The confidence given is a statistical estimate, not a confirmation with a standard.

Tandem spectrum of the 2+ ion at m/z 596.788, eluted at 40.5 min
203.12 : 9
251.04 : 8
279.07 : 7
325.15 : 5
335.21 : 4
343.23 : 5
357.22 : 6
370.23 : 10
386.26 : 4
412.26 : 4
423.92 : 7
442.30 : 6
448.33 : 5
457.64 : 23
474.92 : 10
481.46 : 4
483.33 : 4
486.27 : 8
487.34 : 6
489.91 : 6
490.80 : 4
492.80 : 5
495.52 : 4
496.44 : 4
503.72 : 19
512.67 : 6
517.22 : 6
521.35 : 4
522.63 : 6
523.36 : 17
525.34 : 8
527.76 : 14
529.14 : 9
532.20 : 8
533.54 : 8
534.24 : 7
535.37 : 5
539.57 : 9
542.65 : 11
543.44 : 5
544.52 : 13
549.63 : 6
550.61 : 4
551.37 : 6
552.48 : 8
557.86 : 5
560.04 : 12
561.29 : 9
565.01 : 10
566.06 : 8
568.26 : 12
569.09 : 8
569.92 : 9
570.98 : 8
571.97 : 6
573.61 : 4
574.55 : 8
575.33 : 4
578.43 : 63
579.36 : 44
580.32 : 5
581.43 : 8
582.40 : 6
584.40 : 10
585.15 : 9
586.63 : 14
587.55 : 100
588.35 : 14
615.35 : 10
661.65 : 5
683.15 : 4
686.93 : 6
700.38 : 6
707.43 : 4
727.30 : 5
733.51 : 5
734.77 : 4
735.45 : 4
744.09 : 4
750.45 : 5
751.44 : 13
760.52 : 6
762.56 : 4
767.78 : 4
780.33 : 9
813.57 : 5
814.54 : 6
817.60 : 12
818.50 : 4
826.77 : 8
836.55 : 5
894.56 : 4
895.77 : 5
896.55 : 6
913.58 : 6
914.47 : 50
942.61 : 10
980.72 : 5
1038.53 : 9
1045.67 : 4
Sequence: FMYK(+8)EEAMK(+8), probability 0.99
Matched intensity: 33%
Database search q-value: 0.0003
Protein match: Uncharacterized protein (NWMN_2434, A0A0H3KAH3)
Protein positions: 46-54
Species: Staphylococcus aureus
Marked peaks:
ion	m/z
precursor-H2O²⁺	587.55
b4	578.43
y7	914.47
y8²⁺	523.36
y6	751.44
y5	615.35
b8	1038.53
y4	486.27
b2	279.07
b3	442.30
y7-H2O	896.55
y3	357.22
y6-H2O	733.51
b6	836.55
b5	707.43

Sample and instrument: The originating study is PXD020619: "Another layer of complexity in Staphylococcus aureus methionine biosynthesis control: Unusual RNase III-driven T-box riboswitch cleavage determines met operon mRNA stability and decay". The material is from Staphylococcus aureus subsp. aureus str. Newman. For digestion, trypsin was used. Tandem mass spectra were obtained by CID. Low-resolution MS/MS; allow 0.5 m/z on fragment masses.